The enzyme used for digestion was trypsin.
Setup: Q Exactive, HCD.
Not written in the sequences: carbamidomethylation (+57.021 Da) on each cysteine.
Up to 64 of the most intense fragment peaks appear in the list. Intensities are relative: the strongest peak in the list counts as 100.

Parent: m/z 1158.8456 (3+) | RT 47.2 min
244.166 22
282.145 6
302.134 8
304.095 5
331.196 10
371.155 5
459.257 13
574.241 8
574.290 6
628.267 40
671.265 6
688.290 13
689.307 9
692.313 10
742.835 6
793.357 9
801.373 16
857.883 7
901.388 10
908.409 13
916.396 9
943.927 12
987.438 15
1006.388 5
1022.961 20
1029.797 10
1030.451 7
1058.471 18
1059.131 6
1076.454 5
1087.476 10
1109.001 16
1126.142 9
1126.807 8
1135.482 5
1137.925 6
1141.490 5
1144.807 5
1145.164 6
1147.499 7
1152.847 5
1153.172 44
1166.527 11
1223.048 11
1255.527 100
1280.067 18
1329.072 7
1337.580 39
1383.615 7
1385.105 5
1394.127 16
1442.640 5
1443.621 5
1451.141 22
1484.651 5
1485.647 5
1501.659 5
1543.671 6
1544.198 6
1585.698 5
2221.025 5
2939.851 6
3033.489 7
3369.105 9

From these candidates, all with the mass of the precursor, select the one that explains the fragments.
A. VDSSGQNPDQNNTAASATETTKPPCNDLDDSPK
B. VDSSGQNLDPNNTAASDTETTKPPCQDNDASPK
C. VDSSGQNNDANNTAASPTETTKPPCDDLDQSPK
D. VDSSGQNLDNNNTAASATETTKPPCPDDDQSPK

The answer is D.

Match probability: 0.99
Peak assignments: 244.166 (y2) | 302.134 (b3) | 331.196 (y3) | 371.155 (b4-H2O) | 459.257 (y4) | 574.241 (b6) | 574.290 (y5) | 628.267 (y11 2+) | 671.265 (b7-NH3) | 688.290 (b7) | 689.307 (y6) | 692.313 (y12 2+) | 742.835 (y13 2+) | 793.357 (y14 2+) | 801.373 (b8) | 857.883 (y15 2+) | 901.388 (y8) | 908.409 (y16 2+) | 916.396 (b9) | 943.927 (y17 2+) | 987.438 (y18 2+) | 1022.961 (y19 2+) | 1030.451 (b10) | 1058.471 (y20 2+) | 1087.476 (y31 3+) | 1109.001 (y21 2+) | 1152.847 (precursor-H2O 3+) | 1153.172 (precursor-NH3 3+) | 1223.048 (y23 2+) | 1255.527 (y11) | 1280.067 (y24 2+) | 1329.072 (y25-NH3 2+) | 1337.580 (y25 2+) | 1383.615 (y12) | 1385.105 (b27-NH3 2+) | 1394.127 (y26 2+) | 1451.141 (b28 2+) | 1484.651 (y13) | 1485.647 (y13 isotope) | 1501.659 (b15) | 1543.671 (y29 2+) | 1585.698 (y14)